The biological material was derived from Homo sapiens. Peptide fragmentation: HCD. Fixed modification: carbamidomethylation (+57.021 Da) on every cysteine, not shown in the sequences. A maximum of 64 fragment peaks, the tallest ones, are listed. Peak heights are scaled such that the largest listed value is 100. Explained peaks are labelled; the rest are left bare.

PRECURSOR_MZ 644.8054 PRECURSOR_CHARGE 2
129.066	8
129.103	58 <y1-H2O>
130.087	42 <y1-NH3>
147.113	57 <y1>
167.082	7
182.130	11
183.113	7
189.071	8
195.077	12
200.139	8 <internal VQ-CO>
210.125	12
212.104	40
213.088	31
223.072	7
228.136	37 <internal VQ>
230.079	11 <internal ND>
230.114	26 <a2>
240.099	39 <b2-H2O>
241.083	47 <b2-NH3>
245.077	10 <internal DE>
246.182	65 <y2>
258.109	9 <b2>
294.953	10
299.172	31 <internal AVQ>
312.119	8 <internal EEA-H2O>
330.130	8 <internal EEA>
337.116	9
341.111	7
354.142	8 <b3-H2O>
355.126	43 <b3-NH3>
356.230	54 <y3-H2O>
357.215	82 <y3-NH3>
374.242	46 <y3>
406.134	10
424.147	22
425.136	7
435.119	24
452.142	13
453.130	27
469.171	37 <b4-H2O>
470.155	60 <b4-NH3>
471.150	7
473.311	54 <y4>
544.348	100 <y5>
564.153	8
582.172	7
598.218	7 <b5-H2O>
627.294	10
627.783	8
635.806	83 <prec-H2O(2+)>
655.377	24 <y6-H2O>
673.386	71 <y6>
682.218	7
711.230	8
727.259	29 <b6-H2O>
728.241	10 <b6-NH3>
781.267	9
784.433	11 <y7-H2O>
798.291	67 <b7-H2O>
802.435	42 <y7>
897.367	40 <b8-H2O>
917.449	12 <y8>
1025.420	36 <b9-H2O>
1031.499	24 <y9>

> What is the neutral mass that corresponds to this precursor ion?
A neutral mass of 1287.596 Da follows from (m/z − 1.00728) × 2.

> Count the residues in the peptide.
Residue count: 11.

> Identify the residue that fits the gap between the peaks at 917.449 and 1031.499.
The gap is 114.050, which matches asparagine (N), residue mass 114.043.

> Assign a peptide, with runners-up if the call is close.
QENDEEAVQVK [0.99]